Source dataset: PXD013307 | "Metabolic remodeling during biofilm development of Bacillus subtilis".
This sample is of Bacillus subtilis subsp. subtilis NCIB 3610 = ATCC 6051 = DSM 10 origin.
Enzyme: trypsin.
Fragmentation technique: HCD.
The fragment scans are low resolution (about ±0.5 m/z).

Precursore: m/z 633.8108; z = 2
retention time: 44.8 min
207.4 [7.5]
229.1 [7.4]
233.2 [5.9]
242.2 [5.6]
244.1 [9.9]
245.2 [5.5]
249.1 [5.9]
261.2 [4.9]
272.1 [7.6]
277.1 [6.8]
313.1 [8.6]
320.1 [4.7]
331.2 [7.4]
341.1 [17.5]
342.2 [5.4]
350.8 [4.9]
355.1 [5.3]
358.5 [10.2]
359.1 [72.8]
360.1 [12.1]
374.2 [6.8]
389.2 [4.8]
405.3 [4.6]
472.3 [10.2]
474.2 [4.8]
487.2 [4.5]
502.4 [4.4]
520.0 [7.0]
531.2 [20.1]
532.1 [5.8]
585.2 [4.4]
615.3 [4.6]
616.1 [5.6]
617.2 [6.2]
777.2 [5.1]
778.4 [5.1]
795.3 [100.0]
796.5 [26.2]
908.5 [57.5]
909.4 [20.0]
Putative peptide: DGWLYTGDLAR
Posterior probability: 99%
Alternatives: none found
Modified residues: none | Mass error: +2.4 ppm | Explained intensity: 71% | Backbone bonds with an ion: 4 of 10 | Protein: Long-chain-fatty-acid--CoA ligase (lcfB, O07610) | Location: 389-399
Peak assignments:
207.4 [7.5] ?
229.1 [7.4] y2-NH3
233.2 [5.9] ?
242.2 [5.6] ?
244.1 [9.9] ?
245.2 [5.5] ?
249.1 [5.9] ?
261.2 [4.9] ?
272.1 [7.6] ?
277.1 [6.8] ?
313.1 [8.6] ?
320.1 [4.7] ?
331.2 [7.4] a3
341.1 [17.5] b3-H2O or y3-H2O
342.2 [5.4] ?
350.8 [4.9] ?
355.1 [5.3] ?
358.5 [10.2] ?
359.1 [72.8] b3 or y3
360.1 [12.1] ?
374.2 [6.8] ?
389.2 [4.8] ?
405.3 [4.6] ?
472.3 [10.2] b4
474.2 [4.8] y4
487.2 [4.5] ?
502.4 [4.4] ?
520.0 [7.0] ?
531.2 [20.1] y5
532.1 [5.8] y5 iso1
585.2 [4.4] ?
615.3 [4.6] y6-NH3
616.1 [5.6] ?
617.2 [6.2] b5-H2O
777.2 [5.1] y7-H2O
778.4 [5.1] y7-NH3
795.3 [100.0] y7
796.5 [26.2] y7 iso1
908.5 [57.5] y8
909.4 [20.0] y8 iso1